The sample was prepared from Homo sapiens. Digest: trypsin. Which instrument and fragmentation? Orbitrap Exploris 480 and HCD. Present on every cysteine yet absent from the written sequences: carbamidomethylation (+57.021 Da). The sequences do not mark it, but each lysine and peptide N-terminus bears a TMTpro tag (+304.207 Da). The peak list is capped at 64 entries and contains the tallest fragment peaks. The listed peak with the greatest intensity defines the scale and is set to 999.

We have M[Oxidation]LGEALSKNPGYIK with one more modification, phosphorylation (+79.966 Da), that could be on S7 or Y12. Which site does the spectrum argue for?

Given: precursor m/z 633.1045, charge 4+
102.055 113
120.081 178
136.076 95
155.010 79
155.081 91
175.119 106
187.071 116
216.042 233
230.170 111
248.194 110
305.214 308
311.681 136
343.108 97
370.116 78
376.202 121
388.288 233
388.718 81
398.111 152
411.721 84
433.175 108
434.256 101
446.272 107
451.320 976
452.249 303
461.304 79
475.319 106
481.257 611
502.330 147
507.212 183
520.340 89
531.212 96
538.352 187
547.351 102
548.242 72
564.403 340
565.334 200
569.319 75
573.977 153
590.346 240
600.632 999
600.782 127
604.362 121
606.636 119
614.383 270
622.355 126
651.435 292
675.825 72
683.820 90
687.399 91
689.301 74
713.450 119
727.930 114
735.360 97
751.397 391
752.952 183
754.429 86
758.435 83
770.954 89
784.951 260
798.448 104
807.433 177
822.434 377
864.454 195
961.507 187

y5^2 at 481.257, b9^2 at 784.951 and y5 at 961.507: consistent with Y12, not with S7. Localized to Y12: M[Oxidation]LGEALSKNPGY[Phospho]IK.

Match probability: 0.99
Annotation:
102.06 → imm. E
136.08 → imm. Y
216.04 → imm. Y(ph)
305.21 → cleaved tag
398.11 → int PGY[Phospho]
451.32 → y1
452.25 → b1
481.26 → y5^2
564.40 → y2
565.33 → b2
622.36 → b3
687.40 → b4-CH4SO
727.93 → b8^2
751.40 → b4
754.43 → y7^2
758.44 → b5-CH4SO
784.95 → b9^2
807.43 → y3
822.43 → b5
864.45 → y4
961.51 → y5